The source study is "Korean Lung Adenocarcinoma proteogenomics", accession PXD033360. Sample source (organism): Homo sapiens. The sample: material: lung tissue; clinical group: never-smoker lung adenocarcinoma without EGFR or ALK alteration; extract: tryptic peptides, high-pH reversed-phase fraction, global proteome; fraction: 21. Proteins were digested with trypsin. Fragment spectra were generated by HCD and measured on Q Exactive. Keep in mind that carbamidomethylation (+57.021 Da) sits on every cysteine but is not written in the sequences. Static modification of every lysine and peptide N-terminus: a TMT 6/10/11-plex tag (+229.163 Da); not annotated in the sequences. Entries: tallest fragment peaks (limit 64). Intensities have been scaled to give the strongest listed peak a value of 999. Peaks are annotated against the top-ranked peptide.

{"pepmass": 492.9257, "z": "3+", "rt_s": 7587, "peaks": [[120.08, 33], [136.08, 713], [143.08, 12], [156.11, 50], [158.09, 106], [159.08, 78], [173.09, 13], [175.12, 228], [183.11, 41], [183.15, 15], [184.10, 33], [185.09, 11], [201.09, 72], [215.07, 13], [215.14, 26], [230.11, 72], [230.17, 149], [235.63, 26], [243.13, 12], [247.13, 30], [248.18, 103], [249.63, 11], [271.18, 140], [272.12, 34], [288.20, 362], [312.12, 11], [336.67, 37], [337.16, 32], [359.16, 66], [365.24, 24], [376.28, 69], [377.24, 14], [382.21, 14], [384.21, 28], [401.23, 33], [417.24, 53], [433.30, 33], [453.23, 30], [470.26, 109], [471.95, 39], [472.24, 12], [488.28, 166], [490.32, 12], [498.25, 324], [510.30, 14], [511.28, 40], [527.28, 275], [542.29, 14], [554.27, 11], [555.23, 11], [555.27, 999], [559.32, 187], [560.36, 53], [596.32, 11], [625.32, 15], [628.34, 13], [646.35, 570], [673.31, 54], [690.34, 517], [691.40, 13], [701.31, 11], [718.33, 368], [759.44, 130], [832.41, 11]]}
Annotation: 175.12 [y1], 288.20 [y2], 417.24 [y3], 488.28 [y4], 559.32 [y5], 646.35 [y6], 759.44 [y7], 384.21 [b2], 498.25 [b3], 555.27 [b4], 718.33 [b5], 158.09 [y1-17], 271.18 [y2-17], 542.29 [y5-17], 628.34 [y6-18], 701.31 [b5-17], 470.26 [a3], 527.28 [a4], 690.34 [a5], 143.08 [int(AA)], 159.08 [int(SA)], 173.09 [int(AE-28)], 201.09 [int(AE)], 215.14 [int(EL-28)], 230.11 [int(SAA)], 243.13 [int(EL)], 272.12 [int(AAE)], 359.16 [int(SAAE)], 136.08 [imm. Y], 230.17 [tag ion]
Matches: {"D[-18.0106]GNGYISAAELR": "probable"}
Elemental formula: C61[13C]4H102N17[15N]O21; Theoretical neutral mass: 1475.7571 Da; Error: -1.3 ppm; Bonds covered: 10 of 11; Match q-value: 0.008; Protein match: Calmodulin-1 (CALM1, P0DP23); Location: 96-107; Species: Homo sapiens; Order not shown by the fragments: D1-G2